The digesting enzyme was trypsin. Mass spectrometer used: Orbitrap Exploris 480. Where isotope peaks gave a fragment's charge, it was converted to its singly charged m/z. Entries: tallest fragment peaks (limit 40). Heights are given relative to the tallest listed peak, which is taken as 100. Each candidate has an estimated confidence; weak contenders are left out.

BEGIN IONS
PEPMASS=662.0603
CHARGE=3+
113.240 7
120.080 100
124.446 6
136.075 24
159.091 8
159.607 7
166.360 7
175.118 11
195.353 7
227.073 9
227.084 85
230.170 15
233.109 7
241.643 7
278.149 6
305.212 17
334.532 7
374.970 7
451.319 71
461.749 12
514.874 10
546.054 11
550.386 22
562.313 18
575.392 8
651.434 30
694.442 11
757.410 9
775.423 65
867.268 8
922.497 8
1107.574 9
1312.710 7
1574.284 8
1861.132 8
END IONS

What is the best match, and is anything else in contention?
1. (+304.21)-GAEVNFAGGLLTVK(+304.21) - 99%

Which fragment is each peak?
120.080: imm F, 305.212: cleaved tag, 451.319: y(1), 550.386: y(2), 562.313: b(3), 651.434: y(3), 757.410: b(5)-H2O, 775.423: b(5), 922.497: b(6), 1107.574: b(9)

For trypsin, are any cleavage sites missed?
The peptide contains none.

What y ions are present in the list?
y1, y2 and y3.

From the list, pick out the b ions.
b3, b5, b6 and b9.

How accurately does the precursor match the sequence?
Calculation gives m/z 662.0623, hence an error of -3.0 ppm.